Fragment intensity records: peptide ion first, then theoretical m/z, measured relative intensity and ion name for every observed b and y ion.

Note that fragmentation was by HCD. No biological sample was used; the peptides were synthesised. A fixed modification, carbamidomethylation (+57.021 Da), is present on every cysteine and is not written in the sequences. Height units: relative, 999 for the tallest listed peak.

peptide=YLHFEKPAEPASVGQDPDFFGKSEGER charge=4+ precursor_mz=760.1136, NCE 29
BEGIN PEAKS
175.119: 100 y1
277.155: 40 b2
353.180: 20 y6^2
361.183: 110 y3
381.691: 50 y7^2
414.214: 390 b3
455.225: 80 y8^2
458.240: 10 b7^2
490.226: 50 y4
493.758: 30 b8^2
528.759: 190 y9^2
558.280: 150 b9^2
561.282: 90 b4
577.258: 280 y5
586.273: 40 y10^2
606.806: 50 b10^2
634.799: 999 y11^2
641.634: 260 y18^3
685.841: 90 b12^2
690.325: 150 b5
692.312: 160 y12^2
705.353: 70 y6
735.375: 60 b13^2
740.678: 10 y21^3
756.342: 60 y13^2
762.374: 340 y7
763.886: 20 b14^2
783.377: 30 y22^3
784.852: 470 y14^2
818.420: 70 b6
826.391: 20 y23^3
827.915: 10 b15^2
834.387: 140 y15^2
875.414: 40 y24^3
877.903: 260 y16^2
885.428: 80 b16^2
909.442: 180 y8
913.421: 90 y17^2
921.100: 30 y25^3
961.948: 230 y18^2
986.509: 50 b8
991.468: 30 b18^2
1056.511: 110 y9
1110.514: 40 y21^2
1115.552: 170 b9
1171.538: 40 y10
1268.591: 250 y11
1283.642: 20 b11
1383.618: 40 y12
1568.698: 30 y14
END PEAKS

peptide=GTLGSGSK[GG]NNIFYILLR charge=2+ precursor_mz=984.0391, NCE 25
BEGIN PEAKS
175.119: 240 y1
288.203: 240 y2
401.287: 529 y3
416.214: 70 b5
514.371: 280 y4
677.434: 390 y5
747.925: 80 y11^2
776.436: 300 y12^2
802.405: 140 b8
819.952: 400 y13^2
824.503: 559 y6
848.462: 999 y14^2
905.005: 699 y15^2
916.448: 110 b9
937.587: 140 y7
955.528: 320 y16^2
1051.630: 290 y8
1143.575: 260 b11
1165.673: 460 y9
1290.644: 290 b12
1407.811: 130 y10
1453.707: 130 b13
1494.843: 140 y11
1551.864: 210 y12
1566.791: 190 b14
1679.875: 100 b15
END PEAKS

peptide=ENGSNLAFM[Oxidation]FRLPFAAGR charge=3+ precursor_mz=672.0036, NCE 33
BEGIN PEAKS
175.119: 150 y1
244.093: 90 b2
303.178: 30 y3
374.215: 40 y4
444.264: 80 y8^2
517.798: 140 y9^2
521.283: 30 y5
591.316: 200 y10^2
618.336: 250 y6
664.850: 709 y11^2
700.369: 999 y12^2
731.420: 100 y7
756.911: 380 y13^2
813.932: 330 y14^2
857.448: 150 y15^2
885.959: 320 y16^2
942.981: 40 y17^2
1396.668: 30 b12
END PEAKS

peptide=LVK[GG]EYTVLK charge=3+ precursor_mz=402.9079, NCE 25
BEGIN PEAKS
147.113: 609 y1
180.136: 40 y3^2
213.160: 509 b2
228.152: 120 b3^2
230.660: 90 y4^2
260.197: 649 y2
292.674: 30 b4^2
312.192: 40 y5^2
359.265: 500 y3
424.729: 40 b6^2
455.298: 60 b3
460.313: 729 y4
497.782: 999 y7^2
547.316: 430 y8^2
584.340: 110 b4
623.376: 549 y5
747.404: 80 b5
752.419: 480 y6
848.451: 110 b6
947.520: 40 b7
END PEAKS

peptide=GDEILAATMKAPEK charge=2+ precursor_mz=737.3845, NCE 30
BEGIN PEAKS
147.113: 70 y1
173.056: 230 b2
276.155: 30 y2
302.098: 759 b3
415.182: 440 b4
473.755: 20 y9^2
528.266: 120 b5
530.297: 120 y10^2
572.340: 190 y5
586.839: 80 y11^2
599.304: 100 b6
651.360: 60 y12^2
670.341: 50 b7
703.381: 160 y6
771.388: 30 b8
804.428: 410 y7
875.466: 649 y8
902.429: 20 b9
946.503: 999 y9
1059.587: 719 y10
1172.671: 70 y11
END PEAKS

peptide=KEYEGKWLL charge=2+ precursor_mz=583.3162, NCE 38
BEGIN PEAKS
132.102: 231 y1
245.186: 500 y2
258.145: 346 b2
421.208: 231 b3
431.265: 38 y3
461.227: 192 b7^2
517.769: 115 b8^2
550.251: 231 b4
559.360: 38 y4
607.272: 384 b5
616.382: 115 y5
735.367: 999 b6
908.488: 77 y7
921.446: 192 b7
1034.531: 38 b8
END PEAKS